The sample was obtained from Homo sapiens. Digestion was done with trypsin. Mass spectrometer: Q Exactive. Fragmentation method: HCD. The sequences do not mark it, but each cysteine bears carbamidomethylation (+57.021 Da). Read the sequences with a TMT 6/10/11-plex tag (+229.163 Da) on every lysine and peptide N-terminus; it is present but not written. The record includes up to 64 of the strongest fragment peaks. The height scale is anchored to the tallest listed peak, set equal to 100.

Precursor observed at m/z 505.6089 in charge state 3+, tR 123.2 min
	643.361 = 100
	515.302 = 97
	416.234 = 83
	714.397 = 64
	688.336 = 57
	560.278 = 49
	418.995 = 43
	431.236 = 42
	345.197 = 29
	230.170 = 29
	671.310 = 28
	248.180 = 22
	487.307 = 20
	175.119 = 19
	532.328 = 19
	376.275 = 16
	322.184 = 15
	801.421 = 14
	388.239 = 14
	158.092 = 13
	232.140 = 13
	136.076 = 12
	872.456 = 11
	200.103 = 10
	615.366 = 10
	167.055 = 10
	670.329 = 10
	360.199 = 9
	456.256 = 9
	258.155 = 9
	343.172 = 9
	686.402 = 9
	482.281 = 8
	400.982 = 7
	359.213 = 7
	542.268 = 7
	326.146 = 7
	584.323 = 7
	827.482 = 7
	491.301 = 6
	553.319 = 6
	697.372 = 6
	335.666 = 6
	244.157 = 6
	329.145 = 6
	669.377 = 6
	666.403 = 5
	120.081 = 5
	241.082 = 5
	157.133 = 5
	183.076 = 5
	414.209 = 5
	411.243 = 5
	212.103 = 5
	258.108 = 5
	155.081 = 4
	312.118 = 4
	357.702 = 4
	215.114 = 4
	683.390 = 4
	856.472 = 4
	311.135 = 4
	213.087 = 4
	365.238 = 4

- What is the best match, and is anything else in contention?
  DAVQALQEAQGR 0.99

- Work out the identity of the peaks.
  m/z 643.36: b4
m/z 515.30: b3
m/z 416.23: b2
m/z 714.40: b5
m/z 688.34: y6
m/z 560.28: y5
m/z 431.24: y4
m/z 345.20: b1
m/z 230.17: cleaved tag
m/z 671.31: y6-17
m/z 487.31: a3
m/z 175.12: y1
m/z 801.42: y7
m/z 388.24: a2
m/z 158.09: y1-17
m/z 232.14: y2
m/z 872.46: y8
m/z 200.10: internal-QA
m/z 615.37: a4
m/z 670.33: y6-18
m/z 360.20: y3
m/z 343.17: y3-17
m/z 686.40: a5
m/z 542.27: y5-18
m/z 827.48: b6
m/z 697.37: b5-17
m/z 335.67: y6-18^2
m/z 329.15: internal-QEA
m/z 414.21: y4-17
m/z 258.11: internal-QE
m/z 215.11: y2-17
m/z 311.14: internal-QEA-18

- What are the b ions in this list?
  b1, b2, b3, b4, b5 and b6.

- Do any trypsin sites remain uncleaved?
  No missed sites.